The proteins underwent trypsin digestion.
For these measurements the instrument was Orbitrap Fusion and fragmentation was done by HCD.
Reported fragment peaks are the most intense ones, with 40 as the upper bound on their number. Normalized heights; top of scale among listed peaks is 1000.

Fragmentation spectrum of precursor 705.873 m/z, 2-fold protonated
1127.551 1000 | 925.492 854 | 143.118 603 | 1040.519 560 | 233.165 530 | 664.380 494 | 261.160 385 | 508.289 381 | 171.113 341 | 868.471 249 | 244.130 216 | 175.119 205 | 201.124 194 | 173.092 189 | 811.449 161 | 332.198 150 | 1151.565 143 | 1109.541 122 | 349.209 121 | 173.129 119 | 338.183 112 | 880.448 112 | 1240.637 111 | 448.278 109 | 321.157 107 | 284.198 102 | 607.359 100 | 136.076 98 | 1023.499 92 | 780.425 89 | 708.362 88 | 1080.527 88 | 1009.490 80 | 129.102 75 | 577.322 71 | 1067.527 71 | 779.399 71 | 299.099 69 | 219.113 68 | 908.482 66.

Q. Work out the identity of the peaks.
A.
175.12 y1 +R
338.18 y2 +Y
508.29 y4 +GL
607.36 y5 +V
664.38 y6 +G
811.45 y7 +F
868.47 y8 +G
925.49 y9 +G
1040.52 y10 +N(+0.98)
1127.55 y11 +S
1240.64 y12 +I
171.11 b2 +GI
284.20 b3 +I
321.16 y2-NH3
1023.50 y10-NH3
1109.54 y11-H2O
143.12 a2
173.13 int(IS-CO)
201.12 int(IS)
136.08 imm. Y

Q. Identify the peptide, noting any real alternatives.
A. GIISN(+0.98)GGFGVGLYR [0.99]

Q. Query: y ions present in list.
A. y1, y2, y4, y5, y6, y7, y8, y9, y10, y11 and y12.

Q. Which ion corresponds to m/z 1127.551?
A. Assignment for m/z 1127.551: y11, i.e. the last 11 residues (SNGGFGVGLYR), charge 1+.

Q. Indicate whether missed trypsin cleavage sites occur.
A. Zero missed sites.